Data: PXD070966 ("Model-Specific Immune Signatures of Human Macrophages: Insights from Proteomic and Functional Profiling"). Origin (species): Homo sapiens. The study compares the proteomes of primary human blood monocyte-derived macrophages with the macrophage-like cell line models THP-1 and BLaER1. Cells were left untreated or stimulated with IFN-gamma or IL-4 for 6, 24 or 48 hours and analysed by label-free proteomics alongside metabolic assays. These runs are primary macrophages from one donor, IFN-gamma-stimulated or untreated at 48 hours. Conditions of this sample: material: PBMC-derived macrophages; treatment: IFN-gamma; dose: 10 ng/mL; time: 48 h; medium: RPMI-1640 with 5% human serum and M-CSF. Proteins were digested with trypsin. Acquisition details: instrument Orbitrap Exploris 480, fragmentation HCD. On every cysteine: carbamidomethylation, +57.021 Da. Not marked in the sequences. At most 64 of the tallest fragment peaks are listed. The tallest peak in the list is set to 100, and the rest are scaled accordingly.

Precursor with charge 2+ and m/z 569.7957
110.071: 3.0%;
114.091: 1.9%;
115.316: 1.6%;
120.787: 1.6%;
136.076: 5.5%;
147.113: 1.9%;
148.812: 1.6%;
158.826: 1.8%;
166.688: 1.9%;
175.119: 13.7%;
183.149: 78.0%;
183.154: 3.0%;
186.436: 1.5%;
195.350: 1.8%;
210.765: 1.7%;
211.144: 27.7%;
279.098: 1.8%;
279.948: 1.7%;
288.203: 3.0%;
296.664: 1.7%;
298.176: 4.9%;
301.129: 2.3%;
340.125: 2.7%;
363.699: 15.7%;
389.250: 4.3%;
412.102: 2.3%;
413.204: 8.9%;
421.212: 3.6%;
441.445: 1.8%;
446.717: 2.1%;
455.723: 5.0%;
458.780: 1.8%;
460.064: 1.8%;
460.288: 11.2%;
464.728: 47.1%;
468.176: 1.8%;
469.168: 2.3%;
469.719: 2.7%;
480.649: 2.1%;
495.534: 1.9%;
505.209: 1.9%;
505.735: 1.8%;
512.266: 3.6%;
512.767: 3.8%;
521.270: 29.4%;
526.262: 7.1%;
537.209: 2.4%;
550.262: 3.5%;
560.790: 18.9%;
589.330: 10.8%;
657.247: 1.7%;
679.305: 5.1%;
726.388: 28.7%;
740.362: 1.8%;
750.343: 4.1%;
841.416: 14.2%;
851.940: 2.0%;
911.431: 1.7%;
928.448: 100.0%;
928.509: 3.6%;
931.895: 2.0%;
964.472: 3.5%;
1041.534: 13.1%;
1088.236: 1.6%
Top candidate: PISDHEATLR
Confidence: toss-up, 50%
Also possible: PLSDHEATLR - toss-up, 50%
Leucine and isoleucine cannot be told apart here.
Explained peaks for the first candidate:
* 175.119 = y1 +R
* 288.203 = y2 +L
* 389.250 = y3 +T
* 460.288 = y4 +A
* 589.330 = y5 +E
* 726.388 = y6 +H
* 363.699 = y6(2+)
* 841.416 = y7 +D
* 421.212 = y7(2+)
* 928.448 = y8 +S
* 464.728 = y8(2+)
* 1041.534 = y9 +I
* 521.270 = y9(2+)
* 211.144 = b2 +PI
* 298.176 = b3 +S
* 413.204 = b4 +D
* 550.262 = b5 +H
* 679.305 = b6 +E
* 750.343 = b7 +A
* 964.472 = b9 +TL
* 455.723 = y8-18(2+)
* 512.266 = y9-18(2+)
* 183.149 = a2
* 560.790 = precursor-18(2+)
* 340.125 = int(SDH)
* 469.168 = int(SDHE)
* 110.071 = H immonium
* 512.767 = y9-18(2+) 13C